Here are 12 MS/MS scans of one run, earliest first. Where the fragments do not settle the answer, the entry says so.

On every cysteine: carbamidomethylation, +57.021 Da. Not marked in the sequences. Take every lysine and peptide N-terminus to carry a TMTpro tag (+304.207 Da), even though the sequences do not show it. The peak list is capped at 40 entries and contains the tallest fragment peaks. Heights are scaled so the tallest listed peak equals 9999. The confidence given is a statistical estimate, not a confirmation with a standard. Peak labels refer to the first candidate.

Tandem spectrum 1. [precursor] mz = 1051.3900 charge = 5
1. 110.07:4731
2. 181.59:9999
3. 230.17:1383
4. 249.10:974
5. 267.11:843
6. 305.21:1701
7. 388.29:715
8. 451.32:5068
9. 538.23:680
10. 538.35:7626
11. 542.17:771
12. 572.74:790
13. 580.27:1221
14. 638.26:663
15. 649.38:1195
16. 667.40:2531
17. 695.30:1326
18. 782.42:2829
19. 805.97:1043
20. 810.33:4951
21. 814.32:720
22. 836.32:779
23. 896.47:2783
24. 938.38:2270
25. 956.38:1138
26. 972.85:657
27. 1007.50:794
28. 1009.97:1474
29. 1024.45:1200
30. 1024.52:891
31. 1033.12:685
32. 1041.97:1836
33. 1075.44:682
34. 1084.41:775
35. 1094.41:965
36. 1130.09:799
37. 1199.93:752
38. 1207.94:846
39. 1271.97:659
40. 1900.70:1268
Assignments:
451.32	y(1)
538.35	y(2)
667.40	y(3)
782.42	y(4)
896.47	y(5)
1024.52	y(6)
580.27	b(2)
695.30	b(3)
810.33	b(4)
938.38	b(5)
1075.44	b(6)
538.23	b(6)++
649.38	y(3)-H2O
1007.50	y(6)-NH3
572.74	b(7)-H3PO4++
1207.94	b(17)-H3PO4++
1271.97	b(18)-H3PO4++
249.10	internal EH-H2O
267.11	internal EH
542.17	internal HECD
110.07	imm. H
305.21	whole tag
ID: CDDDQHS(+79.97)ENQEHECDNDQHS(+79.97)ENQEHECDNEQNDESK - strong

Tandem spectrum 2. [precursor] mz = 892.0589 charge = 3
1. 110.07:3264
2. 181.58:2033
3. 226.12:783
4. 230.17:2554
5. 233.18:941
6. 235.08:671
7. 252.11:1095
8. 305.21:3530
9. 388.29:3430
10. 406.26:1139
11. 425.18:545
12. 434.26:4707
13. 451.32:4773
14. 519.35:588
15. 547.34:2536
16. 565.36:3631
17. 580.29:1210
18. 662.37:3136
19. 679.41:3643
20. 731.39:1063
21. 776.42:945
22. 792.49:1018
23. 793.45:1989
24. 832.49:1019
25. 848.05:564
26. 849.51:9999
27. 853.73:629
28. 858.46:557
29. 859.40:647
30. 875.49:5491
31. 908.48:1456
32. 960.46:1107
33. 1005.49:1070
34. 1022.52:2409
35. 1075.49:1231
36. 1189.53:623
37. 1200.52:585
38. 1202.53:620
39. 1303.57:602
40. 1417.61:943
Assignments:
451.32	y(1)
565.36	y(2)
679.41	y(3)
793.45	y(4)
908.48	y(5)
1022.52	y(6)
580.29	y(7)++
434.26	b(1)
547.34	b(2)
662.37	b(3)
776.42	y(4)-NH3
1005.49	y(6)-NH3
731.39	b(4)-H3PO4
960.46	b(6)-H3PO4
1075.49	b(7)-H3PO4
1189.53	b(8)-H3PO4
1303.57	b(9)-H3PO4
1417.61	b(10)-H3PO4
406.26	a(1)
519.35	a(2)
859.40	precursor-H3PO4+++
252.11	internal NH
110.07	imm. H
305.21	whole tag
ID: EIDS(+79.97)NDDNNNHNDNNNK - very strong

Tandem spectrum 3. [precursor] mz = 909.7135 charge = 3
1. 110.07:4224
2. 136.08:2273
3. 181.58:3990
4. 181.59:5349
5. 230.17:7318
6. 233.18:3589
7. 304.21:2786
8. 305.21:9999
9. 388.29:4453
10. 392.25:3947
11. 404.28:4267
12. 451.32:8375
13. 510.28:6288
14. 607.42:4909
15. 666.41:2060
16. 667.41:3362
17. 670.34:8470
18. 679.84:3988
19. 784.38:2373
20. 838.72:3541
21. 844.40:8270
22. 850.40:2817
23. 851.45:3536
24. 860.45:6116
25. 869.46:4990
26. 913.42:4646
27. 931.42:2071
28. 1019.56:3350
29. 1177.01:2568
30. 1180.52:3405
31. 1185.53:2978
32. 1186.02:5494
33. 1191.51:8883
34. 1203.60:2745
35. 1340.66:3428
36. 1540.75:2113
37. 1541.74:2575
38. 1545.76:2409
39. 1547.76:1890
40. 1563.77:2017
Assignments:
451.32	y(1)
607.42	y(2)
304.21	y(2)++
392.25	b(1)
670.34	b(3)
784.38	b(4)
913.42	b(5)
1191.51	b(7)
1019.56	y(6)-H3PO4
510.28	y(6)-H3PO4++
110.07	imm. H
136.08	imm. Y
305.21	whole tag
ID: SYDNEYDHS(+79.97)DNS(+79.97)NDRK - strong / SYDNEY(+79.97)DHSDNS(+79.97)NDRK - very weak

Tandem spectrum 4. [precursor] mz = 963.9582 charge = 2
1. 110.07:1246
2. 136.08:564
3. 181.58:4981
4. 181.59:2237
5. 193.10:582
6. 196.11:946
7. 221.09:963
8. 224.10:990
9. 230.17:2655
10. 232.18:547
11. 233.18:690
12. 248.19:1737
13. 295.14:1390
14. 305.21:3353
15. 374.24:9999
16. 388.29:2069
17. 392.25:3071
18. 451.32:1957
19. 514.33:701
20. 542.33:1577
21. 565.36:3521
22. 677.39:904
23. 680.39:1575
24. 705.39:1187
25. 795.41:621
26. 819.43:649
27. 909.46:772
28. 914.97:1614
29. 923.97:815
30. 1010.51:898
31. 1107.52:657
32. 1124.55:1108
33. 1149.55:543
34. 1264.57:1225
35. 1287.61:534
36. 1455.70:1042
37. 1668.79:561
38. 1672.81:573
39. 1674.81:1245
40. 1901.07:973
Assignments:
451.32	y(1)
565.36	y(2)
680.39	y(3)
795.41	y(4)
909.46	y(5)
1010.51	y(6)
1124.55	y(7)
1287.61	y(8)
1455.70	y(10)
1107.52	y(7)-NH3
542.33	b(3)-H3PO4
705.39	b(4)-H3PO4
819.43	b(5)-H3PO4
1149.55	b(8)-H3PO4
1264.57	b(9)-H3PO4
914.97	precursor-H3PO4++
136.08	imm. Y
305.21	whole tag
ID: S(+79.97)PAYNTNDDNK - very strong

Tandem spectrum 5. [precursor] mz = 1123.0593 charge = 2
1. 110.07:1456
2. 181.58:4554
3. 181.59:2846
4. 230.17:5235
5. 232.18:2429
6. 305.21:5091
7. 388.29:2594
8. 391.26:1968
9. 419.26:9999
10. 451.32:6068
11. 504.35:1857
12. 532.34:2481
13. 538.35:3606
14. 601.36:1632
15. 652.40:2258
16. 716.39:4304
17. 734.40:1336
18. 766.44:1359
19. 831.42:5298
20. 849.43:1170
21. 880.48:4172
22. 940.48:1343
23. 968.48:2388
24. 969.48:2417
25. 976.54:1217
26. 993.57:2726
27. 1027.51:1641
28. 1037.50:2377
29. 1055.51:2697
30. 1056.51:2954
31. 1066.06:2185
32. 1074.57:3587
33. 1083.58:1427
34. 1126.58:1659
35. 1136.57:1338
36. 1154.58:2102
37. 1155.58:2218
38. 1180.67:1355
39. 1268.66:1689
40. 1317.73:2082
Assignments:
451.32	y(1)
538.35	y(2)
652.40	y(3)
766.44	y(4)
880.48	y(5)
993.57	y(6)
419.26	b(1)
532.34	b(2)
734.40	b(4)
849.43	b(5)
976.54	y(6)-NH3
601.36	b(3)-H2O
716.39	b(4)-H2O
831.42	b(5)-H2O
968.48	b(6)-H2O
1055.51	b(7)-H3PO4
1154.58	b(8)-H3PO4
391.26	a(1)
504.35	a(2)
110.07	imm. H
305.21	whole tag
969.48	b(6)-H2O iso1
1056.51	b(7)-H3PO4 iso1
1155.58	b(8)-H3PO4 iso1
ID: NISDDHS(+79.97)VLNNNSK - strong

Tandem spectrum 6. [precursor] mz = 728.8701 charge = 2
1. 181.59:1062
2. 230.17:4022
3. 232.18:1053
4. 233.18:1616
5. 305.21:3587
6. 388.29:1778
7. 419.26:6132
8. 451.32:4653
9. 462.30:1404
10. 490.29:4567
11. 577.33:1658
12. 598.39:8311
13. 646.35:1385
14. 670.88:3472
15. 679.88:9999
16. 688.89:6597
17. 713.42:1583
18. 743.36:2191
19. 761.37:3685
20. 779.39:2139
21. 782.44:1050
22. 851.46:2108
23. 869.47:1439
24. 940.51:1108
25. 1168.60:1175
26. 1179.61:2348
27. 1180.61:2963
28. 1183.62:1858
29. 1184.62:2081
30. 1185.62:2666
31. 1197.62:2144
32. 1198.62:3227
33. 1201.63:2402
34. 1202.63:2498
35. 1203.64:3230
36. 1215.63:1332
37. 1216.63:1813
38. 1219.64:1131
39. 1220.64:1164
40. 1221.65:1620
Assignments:
451.32	y(1)
598.39	y(2)
713.42	y(3)
419.26	b(1)
490.29	b(2)
577.33	b(3)
782.44	y(4)-H3PO4
869.47	y(5)-H3PO4
940.51	y(6)-H3PO4
646.35	b(4)-H3PO4
761.37	b(5)-H3PO4
462.30	a(2)
679.88	precursor-H3PO4++
305.21	whole tag
ID: NASS(+79.97)DFK - very strong

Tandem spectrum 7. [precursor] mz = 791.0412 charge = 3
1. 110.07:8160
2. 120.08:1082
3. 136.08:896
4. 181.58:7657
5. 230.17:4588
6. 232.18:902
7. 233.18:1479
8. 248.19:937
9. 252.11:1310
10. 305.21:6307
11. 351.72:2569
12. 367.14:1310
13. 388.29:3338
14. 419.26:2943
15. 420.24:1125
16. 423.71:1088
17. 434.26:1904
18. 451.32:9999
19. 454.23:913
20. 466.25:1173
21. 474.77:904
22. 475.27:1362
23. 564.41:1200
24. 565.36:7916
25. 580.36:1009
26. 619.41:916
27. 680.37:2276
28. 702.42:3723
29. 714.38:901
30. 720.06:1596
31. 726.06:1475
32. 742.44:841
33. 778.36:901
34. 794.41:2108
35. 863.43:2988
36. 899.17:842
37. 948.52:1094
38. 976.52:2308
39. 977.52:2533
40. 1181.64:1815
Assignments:
451.32	y(1)
565.36	y(2)
702.42	y(3)
351.72	y(3)++
419.26	b(1)
680.37	b(3)
794.41	b(4)
863.43	b(5)-H3PO4
976.52	b(6)-H3PO4
252.11	internal HN
110.07	imm. H
120.08	imm. F
305.21	whole tag
977.52	b(6)-H3PO4 iso1
ID: NFNNS(+79.97)ISS(+79.97)NNLHNK - weak / NFNNS(+79.97)IS(+79.97)SNNLHNK - very weak / NFNNSIS(+79.97)S(+79.97)NNLHNK - very weak

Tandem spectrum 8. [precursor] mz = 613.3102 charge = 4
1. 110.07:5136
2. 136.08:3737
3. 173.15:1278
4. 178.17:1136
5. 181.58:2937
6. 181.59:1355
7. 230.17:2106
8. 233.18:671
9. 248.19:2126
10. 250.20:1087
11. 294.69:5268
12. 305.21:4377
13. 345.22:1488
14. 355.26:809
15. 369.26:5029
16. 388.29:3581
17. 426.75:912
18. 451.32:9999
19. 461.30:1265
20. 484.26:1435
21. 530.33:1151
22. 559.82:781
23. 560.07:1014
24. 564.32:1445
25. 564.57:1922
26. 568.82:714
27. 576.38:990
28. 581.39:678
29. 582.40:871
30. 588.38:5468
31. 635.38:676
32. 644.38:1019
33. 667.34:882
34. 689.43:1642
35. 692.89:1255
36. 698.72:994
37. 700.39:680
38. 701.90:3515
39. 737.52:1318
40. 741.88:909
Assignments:
451.32	y(1)
588.38	y(2)
294.69	y(2)++
689.43	y(3)
345.22	y(3)++
426.75	y(4)++
484.26	y(5)++
737.52	b(1)
369.26	b(1)++
461.30	b(3)++
110.07	imm. H
136.08	imm. Y
305.21	whole tag
ID: KPSS(+79.97)S(+79.97)LDDYTHK - moderate / KPS(+79.97)S(+79.97)SLDDYTHK - very weak / KPS(+79.97)SS(+79.97)LDDYTHK - very weak

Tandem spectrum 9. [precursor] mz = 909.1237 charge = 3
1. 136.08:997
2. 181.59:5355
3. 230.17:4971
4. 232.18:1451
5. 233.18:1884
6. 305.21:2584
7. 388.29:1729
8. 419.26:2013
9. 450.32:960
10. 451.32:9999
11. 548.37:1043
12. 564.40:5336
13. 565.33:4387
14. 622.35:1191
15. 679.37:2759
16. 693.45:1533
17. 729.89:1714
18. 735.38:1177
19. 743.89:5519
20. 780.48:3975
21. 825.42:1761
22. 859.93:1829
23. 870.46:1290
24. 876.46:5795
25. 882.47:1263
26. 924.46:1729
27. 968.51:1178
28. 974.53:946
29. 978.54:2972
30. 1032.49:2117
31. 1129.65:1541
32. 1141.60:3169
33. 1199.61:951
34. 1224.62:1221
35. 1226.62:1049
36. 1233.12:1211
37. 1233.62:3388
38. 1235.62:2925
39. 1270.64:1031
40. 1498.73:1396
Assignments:
451.32	y(1)
564.40	y(2)
693.45	y(3)
780.48	y(4)
419.26	b(1)
1129.65	b(4)
565.33	b(4)++
622.35	b(5)++
679.37	b(6)++
743.89	b(7)++
825.42	b(8)++
978.54	y(6)-H3PO4
1141.60	y(7)-H3PO4
1270.64	y(8)-H3PO4
1498.73	y(10)-H3PO4
735.38	b(7)-NH3++
859.93	b(9)-H3PO4++
924.46	b(10)-H3PO4++
1032.49	b(12)-H3PO4++
876.46	precursor-H3PO4+++
136.08	imm. Y
305.21	whole tag
ID: NKYDNNEYS(+79.97)ESEIK - very strong

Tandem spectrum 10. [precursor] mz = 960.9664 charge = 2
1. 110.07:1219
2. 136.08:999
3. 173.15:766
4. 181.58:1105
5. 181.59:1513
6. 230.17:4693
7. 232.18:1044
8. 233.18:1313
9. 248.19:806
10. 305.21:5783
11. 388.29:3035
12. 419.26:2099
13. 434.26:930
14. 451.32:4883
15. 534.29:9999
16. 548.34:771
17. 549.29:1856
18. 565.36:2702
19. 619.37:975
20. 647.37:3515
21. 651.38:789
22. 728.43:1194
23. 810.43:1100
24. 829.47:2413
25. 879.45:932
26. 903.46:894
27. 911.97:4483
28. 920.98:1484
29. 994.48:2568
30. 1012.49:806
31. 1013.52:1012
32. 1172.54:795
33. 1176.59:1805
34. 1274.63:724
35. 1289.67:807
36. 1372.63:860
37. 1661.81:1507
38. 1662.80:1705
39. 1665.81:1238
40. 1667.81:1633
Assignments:
451.32	y(1)
565.36	y(2)
728.43	y(3)
829.47	y(4)
419.26	b(1)
534.29	b(2)
647.37	b(3)
810.43	b(4)
548.34	y(2)-NH3
1013.52	y(6)-H3PO4
1176.59	y(7)-H3PO4
1289.67	y(8)-H3PO4
879.45	b(5)-H3PO4
994.48	b(6)-H3PO4
1372.63	b(9)-H3PO4
619.37	a(3)
911.97	precursor-H3PO4++
136.08	imm. Y
305.21	whole tag
ID: NDIYS(+79.97)DTYNK - strong

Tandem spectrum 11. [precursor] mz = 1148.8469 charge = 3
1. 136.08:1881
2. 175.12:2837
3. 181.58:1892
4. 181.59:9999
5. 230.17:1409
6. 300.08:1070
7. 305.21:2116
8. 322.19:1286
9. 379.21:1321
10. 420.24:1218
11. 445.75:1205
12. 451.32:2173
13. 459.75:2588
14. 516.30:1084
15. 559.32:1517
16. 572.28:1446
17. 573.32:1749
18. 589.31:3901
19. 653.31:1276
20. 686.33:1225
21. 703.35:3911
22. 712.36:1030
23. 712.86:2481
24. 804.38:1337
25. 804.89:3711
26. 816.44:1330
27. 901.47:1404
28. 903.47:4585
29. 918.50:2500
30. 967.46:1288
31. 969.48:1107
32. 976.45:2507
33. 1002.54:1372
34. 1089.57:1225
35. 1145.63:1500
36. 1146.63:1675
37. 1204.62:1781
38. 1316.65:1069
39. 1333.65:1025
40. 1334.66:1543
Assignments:
175.12	y(1)
322.19	y(2)
653.31	y(5)
967.46	y(8)
420.24	b(1)
918.50	b(5)
459.75	b(5)++
516.30	b(6)++
1145.63	b(7)
573.32	b(7)++
712.36	b(9)++
589.31	y(5)-CH4SO
816.44	y(7)-CH4SO
903.47	y(8)-CH4SO
1002.54	y(9)-CH4SO
1089.57	y(10)-CH4SO
559.32	b(2)-NH3
901.47	b(5)-NH3
703.35	b(9)-H2O++
804.38	b(11)-H3PO4++
136.08	imm. Y
305.21	whole tag
1146.63	b(7) iso1
ID: DRNVEINYDS(+79.97)DIDDENSVSINPSM(+15.99)FR - moderate / DRNVEINYDSDIDDENS(+79.97)VSINPSM(+15.99)FR - very weak

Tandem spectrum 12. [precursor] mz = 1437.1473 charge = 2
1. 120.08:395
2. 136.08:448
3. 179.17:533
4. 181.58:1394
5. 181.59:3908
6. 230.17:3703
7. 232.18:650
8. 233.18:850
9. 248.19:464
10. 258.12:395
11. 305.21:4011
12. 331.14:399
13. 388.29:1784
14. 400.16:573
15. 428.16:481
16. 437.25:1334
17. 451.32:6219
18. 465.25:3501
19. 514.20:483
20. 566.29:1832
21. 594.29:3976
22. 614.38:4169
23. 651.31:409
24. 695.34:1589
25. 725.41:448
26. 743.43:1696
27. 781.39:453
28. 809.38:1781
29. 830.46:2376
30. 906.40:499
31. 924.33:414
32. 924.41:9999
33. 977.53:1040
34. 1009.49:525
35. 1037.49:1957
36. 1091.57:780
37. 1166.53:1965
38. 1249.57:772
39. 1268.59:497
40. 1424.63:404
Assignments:
451.32	y(1)
614.38	y(2)
743.43	y(3)
830.46	y(4)
977.53	y(5)
1091.57	y(6)
465.25	b(1)
594.29	b(2)
695.34	b(3)
809.38	b(4)
924.41	b(5)
1037.49	b(6)
1166.53	b(7)
725.41	y(3)-H2O
906.40	b(5)-H2O
1249.57	b(8)-H2O
437.25	a(1)
566.29	a(2)
781.39	a(4)
1009.49	a(6)
120.08	imm. F
136.08	imm. Y
305.21	whole tag
ID: CETNDIETSS(+79.97)FNNFSEYK - weak / CETNDIET(+79.97)SSFNNFSEYK - very weak / CETNDIETS(+79.97)SFNNFSEYK - very weak

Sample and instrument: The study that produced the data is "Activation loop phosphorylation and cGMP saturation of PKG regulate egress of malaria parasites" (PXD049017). The origin of the sample is Plasmodium falciparum 3D7. The study examines how stimulation loop phosphorylation (T695) and cGMP binding regulate the Plasmodium falciparum cGMP-dependent protein kinase PKG during egress. Schizonts from a PKG-GFP control line and rapamycin-treated T695A and T695E mutant lines were synchronised with compound 2, released for 15 minutes, and profiled by TMTpro 18-plex phosphoproteomics. All conditions are mixed in each run. Sample conditions: strain: 3D7; material: schizonts; treatment: compound 2 for 2 h then washout for 15 min; extract: phosphopeptides (SMOAC TiO2 and Fe-NTA), high pH reversed-phase fraction; tmt mix: PKG-GFP control, pkg T695A and pkg T695E lines (rapamycin treated), 3 biological x 2 technical replicates; fraction: 4. Protein digestion was performed with trypsin. Spectra were acquired by HCD fragmentation; the instrument was Orbitrap Eclipse.